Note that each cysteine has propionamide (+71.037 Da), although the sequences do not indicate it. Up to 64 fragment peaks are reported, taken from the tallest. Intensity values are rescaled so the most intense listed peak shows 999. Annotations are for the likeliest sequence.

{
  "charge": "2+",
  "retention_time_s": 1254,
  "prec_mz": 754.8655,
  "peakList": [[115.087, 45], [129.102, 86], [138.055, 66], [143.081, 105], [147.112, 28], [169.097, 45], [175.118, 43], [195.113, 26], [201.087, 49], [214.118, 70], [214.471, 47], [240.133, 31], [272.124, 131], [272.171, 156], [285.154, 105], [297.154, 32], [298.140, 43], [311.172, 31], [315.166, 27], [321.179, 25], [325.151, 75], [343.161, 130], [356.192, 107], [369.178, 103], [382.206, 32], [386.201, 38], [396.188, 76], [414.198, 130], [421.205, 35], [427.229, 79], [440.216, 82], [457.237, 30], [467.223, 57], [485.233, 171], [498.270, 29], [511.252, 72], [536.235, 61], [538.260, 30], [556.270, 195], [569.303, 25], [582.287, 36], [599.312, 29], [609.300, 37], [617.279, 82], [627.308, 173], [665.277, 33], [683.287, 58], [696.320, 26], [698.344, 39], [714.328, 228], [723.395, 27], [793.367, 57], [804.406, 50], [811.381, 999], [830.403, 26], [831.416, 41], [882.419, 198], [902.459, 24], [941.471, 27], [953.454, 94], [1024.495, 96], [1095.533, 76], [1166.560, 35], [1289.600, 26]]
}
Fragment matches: 147.112 = y1 | 617.279 = y5 | 714.328 = y6 | 811.381 = y7 | 882.419 = y8 | 953.454 = y9 | 1024.495 = y10 | 1095.533 = y11 | 1166.560 = y12 | 201.087 = b2 | 272.124 = b3 | 343.161 = b4 | 414.198 = b5 | 485.233 = b6 | 556.270 = b7 | 627.308 = b8 | 698.344 = b9 | 129.102 = y1-H2O | 696.320 = y6-H2O | 793.367 = y7-H2O | 325.151 = b4-H2O | 396.188 = b5-H2O | 467.223 = b6-H2O | 538.260 = b7-H2O | 609.300 = b8-H2O | 315.166 = a4 | 386.201 = a5 | 457.237 = a6 | 599.312 = a8 | 115.087 = internal AA-CO | 143.081 = internal AA | 169.097 = internal AP | 195.113 = internal PP | 214.118 = internal AAA | 240.133 = internal AAP | 285.154 = internal AAAA | 311.172 = internal AAAP | 421.205 = internal PPPE | 536.235 = internal PPPED | 665.277 = internal PPPEDE
Suggested sequence: EAAAAAAAAPPPEDEK
Estimated probability: 0.99
Also possible: none
Elemental formula: C64H101N17O25; Mass error: +0.7 ppm; Observed mass: 1507.716 Da

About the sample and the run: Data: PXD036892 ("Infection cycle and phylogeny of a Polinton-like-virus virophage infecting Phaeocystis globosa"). Sample details: method: Q Exactive HF. The proteins underwent trypsin digestion. Fragmentation: HCD.